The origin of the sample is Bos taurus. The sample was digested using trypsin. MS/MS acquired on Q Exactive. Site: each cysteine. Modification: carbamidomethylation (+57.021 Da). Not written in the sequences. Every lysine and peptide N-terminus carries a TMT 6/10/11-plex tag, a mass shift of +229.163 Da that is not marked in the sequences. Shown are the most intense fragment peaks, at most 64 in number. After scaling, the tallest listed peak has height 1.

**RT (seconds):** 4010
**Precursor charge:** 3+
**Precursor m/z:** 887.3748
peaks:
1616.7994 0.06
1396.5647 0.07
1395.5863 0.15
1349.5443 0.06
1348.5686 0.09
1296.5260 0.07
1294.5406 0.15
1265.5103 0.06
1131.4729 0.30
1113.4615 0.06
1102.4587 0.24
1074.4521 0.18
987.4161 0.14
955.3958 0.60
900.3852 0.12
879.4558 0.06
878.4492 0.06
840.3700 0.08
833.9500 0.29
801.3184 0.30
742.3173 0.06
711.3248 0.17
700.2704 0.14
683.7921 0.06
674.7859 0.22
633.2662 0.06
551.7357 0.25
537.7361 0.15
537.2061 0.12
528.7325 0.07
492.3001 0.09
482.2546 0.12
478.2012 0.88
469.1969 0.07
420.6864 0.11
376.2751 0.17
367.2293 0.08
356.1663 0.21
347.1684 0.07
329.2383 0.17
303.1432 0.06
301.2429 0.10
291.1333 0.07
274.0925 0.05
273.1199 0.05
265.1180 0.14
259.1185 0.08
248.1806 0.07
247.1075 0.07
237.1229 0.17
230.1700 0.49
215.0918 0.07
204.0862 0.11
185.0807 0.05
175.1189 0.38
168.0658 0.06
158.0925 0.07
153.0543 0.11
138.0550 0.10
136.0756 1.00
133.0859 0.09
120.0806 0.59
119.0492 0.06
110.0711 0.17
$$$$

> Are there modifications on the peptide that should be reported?
Yes, report deamidation on N2.

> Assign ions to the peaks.
Imm-Y at 136.08, b7^2 at 478.20, b7 at 955.40, Imm-F at 120.08, intact tag at 230.17, y1 at 175.12, y10 at 1131.47, y6 at 801.32, b8^2 at 551.74, b8 at 1102.46, b10-18^2 at 674.79, b5^2 at 356.17, y9 at 1074.45, int YT-28 at 237.12, Imm-H at 110.07, b5 at 711.32, y9^2 at 537.74, y11 at 1294.54, y12 at 1395.59, y8 at 987.42, int YT at 265.12, y5 at 700.27, y4 at 537.21, y7 at 900.39, b2 at 482.25, b6^2 at 420.69, b10-18 at 1348.57, b1 at 367.23, b6 at 840.37, y1-17 at 158.09, int YT-18 at 247.11, b7-18^2 at 469.20, b10-17 at 1349.54, b9^2 at 633.27, b10^2 at 683.79, y10-18 at 1113.46, y2-17 at 273.12

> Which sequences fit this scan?
HN[+0.9840]GGDEDFYTYGSSVTYSCDR (secure, 99%)

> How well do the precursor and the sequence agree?
We calculate m/z 887.3730, so the error is +2.0 ppm.

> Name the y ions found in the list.
y1, y4, y5, y6, y7, y8, y9, y10, y11 and y12.

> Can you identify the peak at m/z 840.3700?
At m/z 840.3700 the ion is b6, which denotes the first 6 residues (HNGGDE), charge 1+.

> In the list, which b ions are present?
b1, b2, b5, b6, b7, b8, b9 and b10.